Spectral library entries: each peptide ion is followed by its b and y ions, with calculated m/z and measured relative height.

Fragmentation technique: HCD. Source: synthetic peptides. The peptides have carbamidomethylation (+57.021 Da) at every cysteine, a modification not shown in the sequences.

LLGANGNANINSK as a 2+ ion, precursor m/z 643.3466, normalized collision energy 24
1059.518;100.00 <y11>
1002.496;10.36 <y10>
938.505;5.23 <b10>
931.459;39.23 <y9>
817.416;23.41 <y8>
760.395;12.28 <y7>
646.352;11.34 <y6>
586.805;23.58 <y12^2>
575.315;6.52 <y5>
530.263;26.07 <y11^2>
469.277;6.20 <b5>
466.233;8.61 <y9^2>
461.272;7.28 <y4>
355.234;9.98 <b4>
348.188;20.26 <y3>
284.197;19.70 <b3>
234.145;9.59 <y2>
227.175;35.50 <b2>
147.113;6.15 <y1>

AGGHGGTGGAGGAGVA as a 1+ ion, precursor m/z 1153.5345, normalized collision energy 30
1082.497;15.42 <y15>
1064.487;100.00 <b15>
1025.476;24.04 <y14>
968.454;39.50 <y13>
965.418;59.13 <b14>
908.397;85.16 <b13>
837.360;55.18 <b12>
831.396;29.79 <y12>
780.338;52.39 <b11>
774.374;12.10 <y11>
723.317;93.46 <b10>
652.280;56.35 <b9>
616.305;5.09 <y9>
595.258;37.87 <b8>
538.237;57.23 <b7>
437.189;27.76 <b6>
431.225;7.20 <y6>
380.168;33.11 <b5>
323.146;34.55 <b4>

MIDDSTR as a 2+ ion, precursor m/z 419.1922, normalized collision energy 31
706.337;32.79 <y6>
593.253;100.00 <y5>
478.226;14.56 <y4>
363.199;19.95 <y3>
245.132;6.73 <b2>
175.119;28.30 <y1>

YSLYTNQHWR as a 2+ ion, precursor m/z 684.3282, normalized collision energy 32
1204.586;19.62 <y9>
1117.554;31.98 <y8>
1004.470;92.33 <y7>
841.406;100.00 <y6>
740.359;36.43 <y5>
626.316;13.10 <y4>
602.797;20.75 <y9^2>
559.281;23.28 <y8^2>
502.738;24.06 <y7^2>
498.257;21.22 <y3>
421.207;14.59 <y6^2>
370.683;1.67 <y5^2>
364.187;8.83 <b3>
361.198;26.61 <y2>
251.103;30.57 <b2>
175.119;13.39 <y1>

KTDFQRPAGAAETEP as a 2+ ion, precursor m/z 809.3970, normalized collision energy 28
1373.681;2.94 <b13>
1273.617;9.22 <y12>
1272.633;4.56 <b12>
1072.553;3.51 <b10>
944.495;3.70 <b8>
776.405;7.10 <b6>
751.865;100.00 <b14^2>
745.350;17.21 <y14^2>
745.336;17.21 <y8>
687.344;26.51 <b13^2>
637.312;6.83 <y12^2>
636.820;17.90 <b12^2>
572.299;7.51 <b11^2>
536.780;3.92 <b10^2>
345.177;3.62 <b3>
230.150;3.34 <b2>
116.071;15.78 <y1>

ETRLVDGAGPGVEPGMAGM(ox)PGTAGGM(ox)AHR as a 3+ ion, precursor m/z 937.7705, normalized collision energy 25
1841.852;8.44 <b19>
1694.817;6.23 <b18>
1637.795;4.71 <b17>
1566.758;7.70 <b16>
1530.661;21.90 <y16>
1435.718;6.30 <b15>
1376.587;3.60 <y14>
1281.643;90.04 <b13>
1245.546;11.44 <y13>
1174.509;18.36 <y12>
1152.601;26.54 <b12>
1053.532;20.81 <b11>
1049.467;8.38 <y23^2>
985.438;4.49 <y21^2>
970.452;100.00 <y10>
956.927;4.58 <y20^2>
921.430;8.25 <b19^2>
899.458;29.37 <b9>
873.400;15.08 <y9>
847.912;12.54 <b18^2>
842.437;21.85 <b8>
830.355;5.56 <y17^2>
816.378;9.64 <y8>
783.883;4.15 <b16^2>
765.834;70.12 <y16^2>
718.362;7.26 <b15^2>
715.330;14.32 <y7>
714.378;35.38 <b6>
688.797;4.39 <y14^2>
644.293;15.22 <y6>
641.325;10.81 <b13^2>
623.277;8.96 <y13^2>
599.351;8.20 <b5>
587.758;4.51 <y12^2>
576.804;6.68 <b12^2>
559.247;7.94 <y11^2>
527.270;10.97 <b11^2>
485.730;50.34 <y10^2>
312.178;3.63 <y2>
175.119;8.72 <y1>

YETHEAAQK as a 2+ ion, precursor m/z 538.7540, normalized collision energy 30
802.337;34.25 <b7>
784.395;67.24 <y7>
683.347;26.78 <y6>
546.288;28.69 <y5>
392.701;100.00 <y7^2>
293.113;64.89 <b2>
147.113;78.52 <y1>

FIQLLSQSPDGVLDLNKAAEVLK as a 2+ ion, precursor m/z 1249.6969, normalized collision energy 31
1884.007;31.59 <y18>
1668.917;29.74 <y16>
1581.885;65.82 <y15>
1369.805;34.64 <y13>
1213.715;8.45 <y11>
1100.631;13.29 <y10>
985.604;25.90 <y9>
830.477;7.00 <b7>
630.382;6.38 <y6>
615.386;28.37 <b5>
502.302;58.01 <b4>
389.218;100.00 <b3>
261.160;8.26 <b2>